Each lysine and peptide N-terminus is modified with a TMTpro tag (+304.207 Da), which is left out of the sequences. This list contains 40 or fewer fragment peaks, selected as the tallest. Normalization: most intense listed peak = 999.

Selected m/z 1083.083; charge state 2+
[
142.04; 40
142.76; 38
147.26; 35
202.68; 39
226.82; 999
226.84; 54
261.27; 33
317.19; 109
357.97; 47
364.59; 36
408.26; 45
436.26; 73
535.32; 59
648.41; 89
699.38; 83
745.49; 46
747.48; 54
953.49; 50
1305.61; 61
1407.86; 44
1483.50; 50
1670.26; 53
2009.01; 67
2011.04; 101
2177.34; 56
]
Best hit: MVLVLGQEYEGLPDAAR, very likely
PTMs: only the fixed ones; Elemental formula: C90[13C]7H158N22[15N]2O29S; Calculated monoisotopic mass: 2164.1523 Da; Matched intensity: 24%; Cleavages seen: 7 of 16; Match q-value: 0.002; Residues the ladder does not order: G6-E10, G11-D14, A15-R17
Interpreted peaks: 317.19 y3, 408.26 a1, 436.26 b1, 535.32 b2, 648.41 b3, 699.38 y7, 747.48 b4, 1305.61 y12

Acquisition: enzyme=trypsin. Instrument | Orbitrap Fusion Lumos.